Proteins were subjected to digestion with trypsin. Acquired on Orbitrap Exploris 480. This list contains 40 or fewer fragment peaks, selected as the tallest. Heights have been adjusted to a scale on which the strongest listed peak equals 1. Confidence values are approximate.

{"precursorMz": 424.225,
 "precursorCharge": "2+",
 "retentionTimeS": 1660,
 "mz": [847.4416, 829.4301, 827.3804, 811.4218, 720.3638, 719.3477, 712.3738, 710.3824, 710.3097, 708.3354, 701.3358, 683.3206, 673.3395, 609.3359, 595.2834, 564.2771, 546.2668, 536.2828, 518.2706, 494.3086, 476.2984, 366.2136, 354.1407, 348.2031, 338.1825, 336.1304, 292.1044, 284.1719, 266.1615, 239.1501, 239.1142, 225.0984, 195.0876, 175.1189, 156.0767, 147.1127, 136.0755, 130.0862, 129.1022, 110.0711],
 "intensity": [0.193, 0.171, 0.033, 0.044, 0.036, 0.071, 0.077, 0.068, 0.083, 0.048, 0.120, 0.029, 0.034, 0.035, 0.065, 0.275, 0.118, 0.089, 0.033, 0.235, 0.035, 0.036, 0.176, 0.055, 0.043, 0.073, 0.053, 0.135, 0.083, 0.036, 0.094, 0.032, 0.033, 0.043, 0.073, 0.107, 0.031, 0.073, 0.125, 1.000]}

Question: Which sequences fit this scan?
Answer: HTDPLHK - 99%

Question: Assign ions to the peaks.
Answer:
  110.0711 imm H
  129.1022 y1-H2O
  130.0862 y1-NH3
  147.1127 y1
  239.1142 b2
  266.1615 y2-H2O
  284.1719 y2
  336.1304 b3-H2O
  348.2031 PLH internal
  354.1407 b3
  476.2984 y4-H2O
  494.3086 y4
  536.2828 a5
  546.2668 b5-H2O
  564.2771 b5
  609.3359 y5
  673.3395 a6
  683.3206 b6-H2O
  701.3358 b6
  710.3824 y6
  847.4416 prec

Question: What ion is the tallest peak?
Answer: Peak m/z 110.0711 -> imm H: the immonium ion of histidine.

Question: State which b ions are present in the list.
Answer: b2, b3, b5 and b6.

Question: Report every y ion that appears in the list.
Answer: y1, y2, y4, y5 and y6.